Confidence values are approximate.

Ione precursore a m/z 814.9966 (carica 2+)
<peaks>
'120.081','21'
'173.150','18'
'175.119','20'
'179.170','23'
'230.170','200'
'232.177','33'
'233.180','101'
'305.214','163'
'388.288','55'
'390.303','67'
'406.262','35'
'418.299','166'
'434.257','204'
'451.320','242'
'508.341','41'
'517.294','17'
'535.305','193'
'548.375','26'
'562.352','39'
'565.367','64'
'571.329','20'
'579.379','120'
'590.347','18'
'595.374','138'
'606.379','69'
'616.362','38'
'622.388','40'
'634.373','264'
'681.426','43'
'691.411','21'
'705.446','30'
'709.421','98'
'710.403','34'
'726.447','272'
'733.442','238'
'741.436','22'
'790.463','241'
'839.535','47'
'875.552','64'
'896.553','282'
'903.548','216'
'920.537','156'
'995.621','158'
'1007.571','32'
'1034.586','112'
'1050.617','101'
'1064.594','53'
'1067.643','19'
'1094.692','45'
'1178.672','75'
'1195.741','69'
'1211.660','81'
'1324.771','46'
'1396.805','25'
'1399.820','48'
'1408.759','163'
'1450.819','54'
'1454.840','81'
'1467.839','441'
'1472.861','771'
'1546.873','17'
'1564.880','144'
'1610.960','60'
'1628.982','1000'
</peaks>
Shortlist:
  [TMTpro]-ETVVGIFQK[TMTpro] (prob. 55%)
  [TMTpro]-ETVVGLFQK[TMTpro] (prob. 45%)
These differ only by I and L, which have the same mass.
Annotation (best match): prec (1628.982) | y5 (896.553) | y3 (726.447) | b3 (634.373) | y1 (451.320) | b5 (790.463) | b4 (733.442) | b6 (903.548) | b1 (434.257) | b2 (535.305) | intact tag (305.214) | y6 (995.621) | y2 (579.379) | b7 (1050.617) | y3-NH3 (709.421) | b8 (1178.672) | y8 (1195.741) | a3 (606.379) | a6 (875.552) | y4 (839.535) | y7 (1094.692) | y2-NH3 (562.352) | b3-H2O (616.362) | a1 (406.262) | a4 (705.446) | imm(F) (120.081) | b2-H2O (517.294)

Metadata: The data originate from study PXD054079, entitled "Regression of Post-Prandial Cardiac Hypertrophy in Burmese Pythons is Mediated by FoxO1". Sample: Python bivittatus. Sample conditions: material: heart ventricle tissue; mixed: pooled feeding timepoints (TMT multiplex). Protease used: trypsin. Source instrument: Q Exactive HF-X. The software merged each recognised isotope cluster into one peak at charge 1.